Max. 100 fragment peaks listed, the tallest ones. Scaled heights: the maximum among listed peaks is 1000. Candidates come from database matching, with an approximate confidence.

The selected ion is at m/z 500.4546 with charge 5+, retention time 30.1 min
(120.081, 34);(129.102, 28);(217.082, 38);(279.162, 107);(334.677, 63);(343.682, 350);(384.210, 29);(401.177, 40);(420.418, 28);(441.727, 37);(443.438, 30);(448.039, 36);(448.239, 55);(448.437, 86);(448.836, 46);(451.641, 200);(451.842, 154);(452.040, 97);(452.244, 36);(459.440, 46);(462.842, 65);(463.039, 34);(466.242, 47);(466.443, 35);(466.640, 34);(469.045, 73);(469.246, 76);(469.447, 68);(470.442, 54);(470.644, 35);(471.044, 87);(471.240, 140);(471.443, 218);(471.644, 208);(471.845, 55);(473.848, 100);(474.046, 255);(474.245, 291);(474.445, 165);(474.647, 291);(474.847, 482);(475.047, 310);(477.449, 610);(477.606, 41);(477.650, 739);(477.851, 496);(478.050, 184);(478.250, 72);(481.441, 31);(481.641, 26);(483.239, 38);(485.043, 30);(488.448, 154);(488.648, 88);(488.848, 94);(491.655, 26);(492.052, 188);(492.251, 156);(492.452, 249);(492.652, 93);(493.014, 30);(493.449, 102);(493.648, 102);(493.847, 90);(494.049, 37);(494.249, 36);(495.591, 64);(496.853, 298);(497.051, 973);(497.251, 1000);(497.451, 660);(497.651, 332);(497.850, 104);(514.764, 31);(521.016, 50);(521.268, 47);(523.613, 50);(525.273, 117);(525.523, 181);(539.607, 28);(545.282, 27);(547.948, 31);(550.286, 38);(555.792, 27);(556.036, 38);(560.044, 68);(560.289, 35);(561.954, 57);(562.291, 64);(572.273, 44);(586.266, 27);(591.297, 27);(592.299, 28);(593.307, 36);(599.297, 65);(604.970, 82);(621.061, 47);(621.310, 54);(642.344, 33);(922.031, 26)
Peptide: DERPLRDDSSLSRREERPRE
How sure: probable, 90%
Mods: none; Bond coverage: 9 of 19; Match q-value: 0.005; Protein: Eukaryotic translation initiation factor 3 subunit A (LOC113502878, A0A7E5WI27); Residues: 967-986; Order taken from the database: P4-R6, D8-S10, L11-R14, R17-E20
Peak assignments:
497.251	precursor-NH3^5 isotope
497.051	precursor-NH3^5
477.650	y19^5 isotope
497.451	precursor-NH3^5 2nd isotope
477.449	y19^5
477.851	y19^5 2nd isotope
343.682	y5++
497.651	precursor-NH3^5 3rd isotope
496.853	precursor-H2O^5
451.641	y18^5
478.050	y19^5 3rd isotope
451.842	y18^5 isotope
279.162	y4++
452.040	y18^5 2nd isotope
604.970	b15+++
562.291	b14+++ isotope
334.677	y5-H2O++
561.954	b14+++
401.177	b3
217.082	a2
441.727	b7++
452.244	y18^5 3rd isotope
593.307	b5-H2O
384.210	b6++
420.418	y17^5
539.607	y13+++
586.266	b10++
555.792	y8-NH3++

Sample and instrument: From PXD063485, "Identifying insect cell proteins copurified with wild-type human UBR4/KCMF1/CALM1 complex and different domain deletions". Material from Trichoplusia ni was analysed. Sample details: strain: High Five cells; material: purified recombinant human UBR4/KCMF1/CALM1 complex with copurified insect proteins; extract: HisTrap affinity and size-exclusion purification. Enzyme: Asp-N. Acquisition details: instrument Orbitrap Exploris 480, fragmentation HCD.